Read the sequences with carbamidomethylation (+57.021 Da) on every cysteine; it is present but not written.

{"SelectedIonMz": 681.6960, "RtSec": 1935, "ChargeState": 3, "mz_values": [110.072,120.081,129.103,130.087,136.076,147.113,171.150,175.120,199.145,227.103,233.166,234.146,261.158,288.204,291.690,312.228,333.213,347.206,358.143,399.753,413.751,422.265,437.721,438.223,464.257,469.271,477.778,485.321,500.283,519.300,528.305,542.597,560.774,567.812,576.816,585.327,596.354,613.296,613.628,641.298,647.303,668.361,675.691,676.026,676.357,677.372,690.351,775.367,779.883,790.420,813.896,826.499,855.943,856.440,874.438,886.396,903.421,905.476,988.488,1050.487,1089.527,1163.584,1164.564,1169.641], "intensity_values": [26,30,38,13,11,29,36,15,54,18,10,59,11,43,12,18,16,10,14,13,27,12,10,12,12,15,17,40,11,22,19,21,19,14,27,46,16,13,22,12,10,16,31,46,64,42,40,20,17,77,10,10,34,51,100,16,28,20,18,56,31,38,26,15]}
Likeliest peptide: RLSKPPFQTNPSPEMVSK
Conf.: 99%
Chemical formula: C90H147N25O27S
Precursor mass error: +2.1 ppm
Share of listed intensity explained: 65%
Bond coverage: 11 of 17
Protein: AT-rich interactive domain-containing protein 4B (ARID4B, Q4LE39)
Position in protein: 664-681
Protein's organism: Homo sapiens
Neutral mass: 2042.066 Da
Order not fixed by the main ion series: R1-K4, P6-F7, P11-S12, P13-E14
Fragment assignments:
120.08 → imm F
129.10 → y1-H2O
130.09 → y1-NH3
147.11 → y1
227.10 → PE internal
234.15 → y2
291.69 → b5++
333.21 → y3
358.14 → PEM internal
413.75 → b7++
437.72 → y8++
464.26 → y4
469.27 → b8-NH3++
477.78 → b8++
485.32 → b4
519.30 → b9-H2O++
528.31 → b9++
576.82 → b10-NH3++
585.33 → b10++
641.30 → PSPEMV internal
668.36 → b12-H2O++
675.69 → precursor-H2O+++
676.03 → precursor-NH3+++
676.36 → precursor-NH3+++ iso1
677.37 → b12++
690.35 → y6
779.88 → y14++
790.42 → b14++
826.50 → b7
855.94 → b15++
856.44 → y8-H2O
874.44 → y8
905.48 → b16++
988.49 → y9
1089.53 → y10
1169.64 → b10

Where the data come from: The sample was prepared from Homo sapiens. The peptides result from digestion with trypsin. Frag. method: HCD.